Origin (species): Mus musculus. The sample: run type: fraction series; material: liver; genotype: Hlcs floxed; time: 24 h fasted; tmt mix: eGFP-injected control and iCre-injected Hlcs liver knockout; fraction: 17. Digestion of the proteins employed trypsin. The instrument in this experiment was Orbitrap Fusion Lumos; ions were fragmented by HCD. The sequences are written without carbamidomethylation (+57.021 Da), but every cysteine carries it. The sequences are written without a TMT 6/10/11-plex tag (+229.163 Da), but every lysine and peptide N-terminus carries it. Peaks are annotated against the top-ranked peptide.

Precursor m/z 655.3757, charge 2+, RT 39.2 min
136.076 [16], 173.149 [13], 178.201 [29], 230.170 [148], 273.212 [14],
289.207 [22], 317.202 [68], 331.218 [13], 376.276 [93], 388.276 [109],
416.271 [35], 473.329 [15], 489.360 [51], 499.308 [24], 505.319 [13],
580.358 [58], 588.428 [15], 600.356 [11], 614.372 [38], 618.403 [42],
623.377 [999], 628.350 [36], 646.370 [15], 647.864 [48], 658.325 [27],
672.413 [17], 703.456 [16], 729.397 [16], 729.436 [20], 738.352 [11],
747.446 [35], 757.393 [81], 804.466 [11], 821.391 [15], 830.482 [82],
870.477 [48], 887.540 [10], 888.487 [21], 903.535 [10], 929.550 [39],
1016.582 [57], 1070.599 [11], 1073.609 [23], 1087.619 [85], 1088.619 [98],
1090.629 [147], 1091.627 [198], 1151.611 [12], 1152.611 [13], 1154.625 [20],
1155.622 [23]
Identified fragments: 376.28: y(1), 489.36: y(2), 618.40: y(3), 747.45: y(4), 317.20: b(1), 416.27: b(2), 821.39: b(5), 729.44: y(4)-H2O, 830.48: y(5)-CH4SO, 929.55: y(6)-CH4SO, 499.31: b(3)-CH4SO, 628.35: b(4)-CH4SO, 757.39: b(5)-CH4SO, 870.48: b(6)-CH4SO, 289.21: a(1), 388.28: a(2), 623.38: p-CH4SO(2+), 646.37: p-H2O(2+), 230.17: cleaved tag
Proposed peptide: SVM[Oxidation]EELK
Confidence in the match: high
Other contenders: n/a
Elemental formula: C51[13C]8H102N10[15N]2O18S
Calculated mass: 1308.7365 Da
Precursor error: +0.3 ppm
Backbone bonds with an ion: 6 of 6
Order not shown by the fragments: none